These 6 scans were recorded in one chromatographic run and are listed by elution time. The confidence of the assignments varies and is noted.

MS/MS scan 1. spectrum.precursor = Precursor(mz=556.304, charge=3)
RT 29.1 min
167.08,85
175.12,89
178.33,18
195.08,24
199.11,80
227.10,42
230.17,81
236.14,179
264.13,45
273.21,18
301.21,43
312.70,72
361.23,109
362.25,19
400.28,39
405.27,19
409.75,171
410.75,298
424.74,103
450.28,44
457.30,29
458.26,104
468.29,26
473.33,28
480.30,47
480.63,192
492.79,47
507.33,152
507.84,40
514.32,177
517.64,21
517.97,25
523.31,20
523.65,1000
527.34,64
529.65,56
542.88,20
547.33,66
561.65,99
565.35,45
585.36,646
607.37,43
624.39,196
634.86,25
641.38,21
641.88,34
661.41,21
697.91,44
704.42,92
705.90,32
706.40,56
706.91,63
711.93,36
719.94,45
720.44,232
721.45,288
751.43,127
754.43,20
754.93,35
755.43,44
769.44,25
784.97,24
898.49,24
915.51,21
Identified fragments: 175.12 [y1] | 527.34 [y4] | 624.39 [y5] | 312.70 [y5^2+] | 721.45 [y6] | 361.23 [y6^2+] | 409.75 [y7^2+] | 301.21 [b1] | 400.28 [b2] | 457.30 [b3] | 514.32 [b4] | 585.36 [b5] | 607.37 [y5-NH3] | 704.42 [y6-NH3] | 492.79 [y9-H3PO4^2+] | 634.86 [y13-H3PO4^2+] | 751.43 [b7-H3PO4] | 697.91 [b13-H3PO4^2+] | 273.21 [a1] | 523.65 [prec-H3PO4^3+] | 450.28 [internal PPVR] | 547.33 [internal PPPVR] | 230.17 [tag ion]
Peptide call: [TMT6plex]-AVGGAPS[Phospho]PPPPVRR
Estimated confidence: 0.99

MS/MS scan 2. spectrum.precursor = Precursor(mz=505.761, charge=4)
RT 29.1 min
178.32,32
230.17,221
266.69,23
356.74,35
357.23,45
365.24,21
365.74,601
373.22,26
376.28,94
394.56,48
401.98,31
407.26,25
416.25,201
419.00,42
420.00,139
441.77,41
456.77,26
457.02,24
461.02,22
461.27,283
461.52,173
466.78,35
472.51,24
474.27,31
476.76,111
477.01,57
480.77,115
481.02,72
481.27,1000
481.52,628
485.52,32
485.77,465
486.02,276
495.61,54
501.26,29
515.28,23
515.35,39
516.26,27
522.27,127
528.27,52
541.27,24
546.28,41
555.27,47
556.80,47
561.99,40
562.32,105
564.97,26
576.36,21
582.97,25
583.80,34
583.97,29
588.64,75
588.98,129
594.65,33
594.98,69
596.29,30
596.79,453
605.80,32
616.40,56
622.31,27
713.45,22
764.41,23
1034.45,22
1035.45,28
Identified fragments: 376.28 [y1] | 266.69 [y2^2+] | 365.74 [y4^2+] | 416.25 [b3^2+] | 480.77 [b4^2+] | 555.27 [b5^2+] | 515.35 [y2-NH3] | 616.40 [y3-NH3] | 713.45 [y4-NH3] | 356.74 [y4-H2O^2+] | 357.23 [y4-NH3^2+] | 407.26 [y5-H3PO4^2+] | 546.28 [y7-H3PO4^2+] | 596.79 [b6-H3PO4^2+] | 481.27 [prec-H3PO4^4+] | 501.26 [prec-H2O^4+] | 230.17 [tag ion] | 481.52 [prec-H3PO4^4+ isotope]
Peptide call: [TMT6plex]-EK[TMT6plex]DEC[Methylthio]T[Phospho]PTRK[TMT6plex]
Estimated confidence: 0.99

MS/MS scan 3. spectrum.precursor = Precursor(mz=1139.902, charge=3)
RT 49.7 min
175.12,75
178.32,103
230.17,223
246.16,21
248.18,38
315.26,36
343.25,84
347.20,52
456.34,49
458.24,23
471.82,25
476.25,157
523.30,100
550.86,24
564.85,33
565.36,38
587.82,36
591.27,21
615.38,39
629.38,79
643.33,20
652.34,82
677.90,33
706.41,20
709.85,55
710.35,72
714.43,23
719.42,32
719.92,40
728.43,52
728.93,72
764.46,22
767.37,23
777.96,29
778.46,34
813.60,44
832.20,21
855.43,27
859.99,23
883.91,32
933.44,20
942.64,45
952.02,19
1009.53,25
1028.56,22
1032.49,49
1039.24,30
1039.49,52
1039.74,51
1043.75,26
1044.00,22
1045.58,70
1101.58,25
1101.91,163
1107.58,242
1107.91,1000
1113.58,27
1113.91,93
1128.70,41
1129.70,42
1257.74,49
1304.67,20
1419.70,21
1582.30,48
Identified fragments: 175.12 [y1] | 246.16 [y2] | 347.20 [y3] | 476.25 [y4] | 591.27 [y5] | 1045.58 [y7] | 523.30 [y7^2+] | 587.82 [y8^2+] | 652.34 [y9^2+] | 709.85 [y10^2+] | 767.37 [y11^2+] | 343.25 [b1] | 456.34 [b2] | 813.60 [b3] | 942.64 [b4] | 471.82 [b4^2+] | 1128.70 [b6] | 564.85 [b6^2+] | 1257.74 [b7] | 629.38 [b7^2+] | 677.90 [b8^2+] | 728.43 [b9^2+] | 777.96 [b10^2+] | 458.24 [y4-H2O] | 1028.56 [y7-NH3] | 643.33 [y9-H2O^2+] | 719.42 [b9-H2O^2+] | 315.26 [a1] | 230.17 [tag ion] | 565.36 [b6^2+ isotope] | 710.35 [y10^2+ isotope] | 719.92 [b9-H2O^2+ isotope] | 728.93 [b9^2+ isotope] | 778.46 [b10^2+ isotope] | 1129.70 [b6 isotope]
Peptide call: [TMT6plex]-LLK[TMT6plex]EGEEPTVYS[Phospho]DDEEPK[TMT6plex]DETAR
Estimated confidence: 0.55
Could also be: [TMT6plex]-LLK[TMT6plex]EGEEPTVY[Phospho]SDDEEPK[TMT6plex]DETAR (confidence 0.45)

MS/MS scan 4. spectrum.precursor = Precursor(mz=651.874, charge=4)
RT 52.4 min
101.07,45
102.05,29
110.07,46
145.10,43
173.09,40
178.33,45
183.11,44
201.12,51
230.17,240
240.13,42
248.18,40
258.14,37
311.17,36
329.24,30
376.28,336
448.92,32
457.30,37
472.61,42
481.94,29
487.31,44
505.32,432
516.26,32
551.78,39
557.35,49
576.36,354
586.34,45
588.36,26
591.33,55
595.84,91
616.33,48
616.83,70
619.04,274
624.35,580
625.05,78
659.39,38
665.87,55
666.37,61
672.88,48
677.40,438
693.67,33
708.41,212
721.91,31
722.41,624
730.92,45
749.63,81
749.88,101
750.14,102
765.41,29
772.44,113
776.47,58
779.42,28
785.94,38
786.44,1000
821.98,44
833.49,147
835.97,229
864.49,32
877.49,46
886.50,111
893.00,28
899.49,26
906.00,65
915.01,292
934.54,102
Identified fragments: 376.28 [y1] | 505.32 [y2] | 576.36 [y3] | 677.40 [y4] | 776.47 [y5] | 833.49 [y6] | 934.54 [y7] | 329.24 [b1] | 557.35 [b3] | 595.84 [b9^2+] | 624.35 [b10^2+] | 672.88 [b11^2+] | 722.41 [b12^2+] | 786.44 [b13^2+] | 835.97 [b14^2+] | 886.50 [b15^2+] | 915.01 [b16^2+] | 487.31 [y2-H2O] | 659.39 [y4-H2O] | 877.49 [b15-H2O^2+] | 906.00 [b16-H2O^2+] | 145.10 [internal TA-CO] | 173.09 [internal TA] | 183.11 [internal VT-H2O] | 201.12 [internal VT] | 240.13 [internal VTG-H2O] | 258.14 [internal VTG] | 101.07 [imm Q] | 102.05 [imm E] | 230.17 [tag ion]
Peptide call: [TMT6plex]-VLDRPGPPEGPVQVTGVTAEK[TMT6plex]
Estimated confidence: 0.99

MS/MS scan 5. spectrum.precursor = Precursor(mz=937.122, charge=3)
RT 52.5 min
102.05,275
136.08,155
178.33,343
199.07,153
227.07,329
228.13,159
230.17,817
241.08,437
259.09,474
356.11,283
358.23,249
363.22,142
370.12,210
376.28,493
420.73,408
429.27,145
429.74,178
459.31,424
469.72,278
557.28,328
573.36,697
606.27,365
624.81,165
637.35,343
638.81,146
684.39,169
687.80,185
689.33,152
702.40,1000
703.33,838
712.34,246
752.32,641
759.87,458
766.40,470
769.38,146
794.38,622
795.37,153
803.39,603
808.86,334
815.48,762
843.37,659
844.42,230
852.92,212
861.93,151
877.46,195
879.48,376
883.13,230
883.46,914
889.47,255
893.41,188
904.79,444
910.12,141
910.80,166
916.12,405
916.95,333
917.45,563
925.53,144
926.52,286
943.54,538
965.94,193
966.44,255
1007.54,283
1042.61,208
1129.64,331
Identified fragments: 376.28 [y1] | 637.35 [y3] | 766.40 [y4] | 879.48 [y5] | 1007.54 [y6] | 358.23 [b1] | 429.27 [b2] | 469.72 [b6^2+] | 606.27 [b9^2+] | 687.80 [b10^2+] | 752.32 [b11^2+] | 808.86 [b12^2+] | 965.94 [b15^2+] | 459.31 [y2-CH4SO] | 573.36 [y3-CH4SO] | 702.40 [y4-CH4SO] | 815.48 [y5-CH4SO] | 943.54 [y6-CH4SO] | 1042.61 [y7-CH4SO] | 1129.64 [y8-CH4SO] | 363.22 [b5-H3PO4^2+] | 420.73 [b6-H3PO4^2+] | 557.28 [b9-H3PO4^2+] | 638.81 [b10-H3PO4^2+] | 703.33 [b11-H3PO4^2+] | 759.87 [b12-H3PO4^2+] | 803.39 [b13-H3PO4^2+] | 843.37 [b13-H2O^2+] | 852.92 [b14-H3PO4^2+] | 916.95 [b15-H3PO4^2+] | 102.05 [imm E] | 136.08 [imm Y] | 230.17 [tag ion] | 917.45 [b15-H3PO4^2+ isotope] | 966.44 [b15^2+ isotope]
Peptide call: [TMT6plex]-QAARS[Phospho]DSGEYELSVQIENM[Oxidation]K[TMT6plex]
Estimated confidence: 0.98

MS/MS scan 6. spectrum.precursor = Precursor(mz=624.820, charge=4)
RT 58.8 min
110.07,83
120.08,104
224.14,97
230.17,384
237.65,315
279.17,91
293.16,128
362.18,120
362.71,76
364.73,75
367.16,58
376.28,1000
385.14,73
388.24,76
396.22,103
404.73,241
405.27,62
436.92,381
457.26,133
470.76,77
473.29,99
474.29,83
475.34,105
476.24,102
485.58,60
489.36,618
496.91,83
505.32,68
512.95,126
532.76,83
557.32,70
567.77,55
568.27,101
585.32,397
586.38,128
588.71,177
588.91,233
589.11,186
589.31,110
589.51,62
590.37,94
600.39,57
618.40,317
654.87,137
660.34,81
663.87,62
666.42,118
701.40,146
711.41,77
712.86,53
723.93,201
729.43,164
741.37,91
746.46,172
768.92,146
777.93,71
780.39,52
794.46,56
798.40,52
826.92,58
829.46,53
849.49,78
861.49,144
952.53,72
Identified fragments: 376.28 [y1] | 489.36 [y2] | 618.40 [y3] | 746.46 [y4] | 861.49 [y5] | 666.42 [y7^2+] | 723.93 [y8^2+] | 388.24 [b2] | 600.39 [y3-H2O] | 729.43 [y4-NH3] | 364.73 [y4-H2O^2+] | 457.26 [b3-H3PO4] | 585.32 [b4-H3PO4] | 712.86 [b9-H3PO4^2+] | 826.92 [b11-H3PO4^2+] | 586.38 [internal LDK[TMT6plex]] | 701.40 [internal DK[TMT6plex]LD] | 230.17 [tag ion]
Peptide call: [TMT6plex]-SAS[Phospho]QSS[Phospho]LDK[TMT6plex]LDQELK[TMT6plex]
Estimated confidence: 0.65
Could also be: [TMT6plex]-SAS[Phospho]QS[Phospho]SLDK[TMT6plex]LDQELK[TMT6plex] (confidence 0.30)

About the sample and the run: The specimen is from Mus musculus. Conditions of this sample: strain: C57BL/6J; material: quadriceps muscle; extract: TiO2 phosphopeptide enrichment (acetyl-lysine flow-through); sex: male; mixed groups: young, aged, aged + Corylin, pooled reference. Digestion enzyme: trypsin. The instrument was Orbitrap Fusion Lumos.